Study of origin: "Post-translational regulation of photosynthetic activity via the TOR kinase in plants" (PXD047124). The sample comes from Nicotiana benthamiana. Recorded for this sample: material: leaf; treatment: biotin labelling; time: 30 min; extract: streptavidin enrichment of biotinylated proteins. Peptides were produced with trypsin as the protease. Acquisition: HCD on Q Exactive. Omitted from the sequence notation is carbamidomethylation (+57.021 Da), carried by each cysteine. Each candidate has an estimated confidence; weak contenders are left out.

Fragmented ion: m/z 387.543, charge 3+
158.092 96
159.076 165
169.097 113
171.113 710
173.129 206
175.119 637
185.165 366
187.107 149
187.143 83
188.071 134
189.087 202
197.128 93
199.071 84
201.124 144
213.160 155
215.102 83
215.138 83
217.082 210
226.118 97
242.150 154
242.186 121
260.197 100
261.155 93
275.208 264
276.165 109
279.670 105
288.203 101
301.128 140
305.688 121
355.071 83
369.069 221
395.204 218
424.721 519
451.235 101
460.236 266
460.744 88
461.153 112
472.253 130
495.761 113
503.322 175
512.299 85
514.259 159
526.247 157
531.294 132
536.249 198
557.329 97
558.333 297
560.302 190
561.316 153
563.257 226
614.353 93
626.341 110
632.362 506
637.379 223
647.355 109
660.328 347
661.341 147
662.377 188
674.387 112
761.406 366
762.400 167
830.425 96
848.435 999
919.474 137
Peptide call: GLAASEEDLKK - very high
Modified residues: none; Monoisotopic mass: 1159.6085 Da; Share of listed intensity explained: 37%; Precursor neutral mass: 1159.607 Da; Order not fixed by the main ion series: G1-L2, D8-L9
Annotated peaks:
275.208  y2+
503.322  y4+
632.362  y5+
761.406  y6+
848.435  y7+
424.721  y7++
919.474  y8+
460.236  y8++
495.761  y9++
171.113  b2+
242.150  b3+
614.353  y5-H2O+
830.425  y7-H2O+
451.235  y8-H2O++
461.153  int SEED